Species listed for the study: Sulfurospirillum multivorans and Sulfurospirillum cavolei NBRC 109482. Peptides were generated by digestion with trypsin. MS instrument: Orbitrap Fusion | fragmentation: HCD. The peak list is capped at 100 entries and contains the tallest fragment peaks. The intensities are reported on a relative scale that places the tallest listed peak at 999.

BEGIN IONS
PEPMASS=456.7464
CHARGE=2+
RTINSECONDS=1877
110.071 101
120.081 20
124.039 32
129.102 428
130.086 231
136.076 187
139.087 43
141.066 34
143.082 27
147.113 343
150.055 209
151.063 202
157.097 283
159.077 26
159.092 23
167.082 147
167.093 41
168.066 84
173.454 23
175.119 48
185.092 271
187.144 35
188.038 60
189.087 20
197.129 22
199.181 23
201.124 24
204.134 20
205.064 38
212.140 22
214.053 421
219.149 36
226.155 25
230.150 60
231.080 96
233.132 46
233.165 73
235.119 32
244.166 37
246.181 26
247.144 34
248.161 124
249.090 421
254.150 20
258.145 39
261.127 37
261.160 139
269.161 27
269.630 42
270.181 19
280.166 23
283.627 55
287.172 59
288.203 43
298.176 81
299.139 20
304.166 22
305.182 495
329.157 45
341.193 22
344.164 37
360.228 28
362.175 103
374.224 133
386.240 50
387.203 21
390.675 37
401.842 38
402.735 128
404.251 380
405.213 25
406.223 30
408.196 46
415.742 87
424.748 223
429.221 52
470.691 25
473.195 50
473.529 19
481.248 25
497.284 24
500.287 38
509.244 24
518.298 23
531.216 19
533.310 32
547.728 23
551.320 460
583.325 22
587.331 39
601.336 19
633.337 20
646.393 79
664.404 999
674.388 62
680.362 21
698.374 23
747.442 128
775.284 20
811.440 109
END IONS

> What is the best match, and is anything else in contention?
TM[+15.9949]LFVGTK (confidence 99%)

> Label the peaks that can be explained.
y1 (147.113), y2 (248.161), y3 (305.182), y4 (404.251), y5 (551.320), y6 (664.404), y7 (811.440), y7(2+) (406.223), b2 (249.090), b3 (362.175), b4 (509.244), y1-H2O (129.102), y1-NH3 (130.086), y2-H2O (230.150), y3-H2O (287.172), y4-H2O (386.240), y5-H2O (533.310), y6-H2O (646.393), y7-CH4SO (747.442), y7-CH4SO(2+) (374.224), b2-CH4SO (185.092), b2-H2O (231.080), b3-CH4SO (298.176), b3-H2O (344.164), b6-CH4SO (601.336), a4 (481.248), prec-CH4SO(2+) (424.748), int(GT-H2O) (141.066), int(VG) (157.097), int(GT) (159.077), int(FV-CO) (219.149), int(M[+15.9949]L-CO) (233.132), int(LF-CO) (233.165), int(FV) (247.144), int(VGT) (258.145), int(M[+15.9949]L) (261.127), int(LF) (261.160), int(FVG) (304.166), int(LFV) (360.228), int(FVGT) (405.213), int(M[+15.9949]LF) (408.196), immonium F (120.081)

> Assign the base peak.
Identity of m/z 664.404: y6 - the last 6 residues (LFVGTK), charge 1+.

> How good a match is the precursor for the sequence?
The m/z calculates to 456.7466, so the error is -0.4 ppm.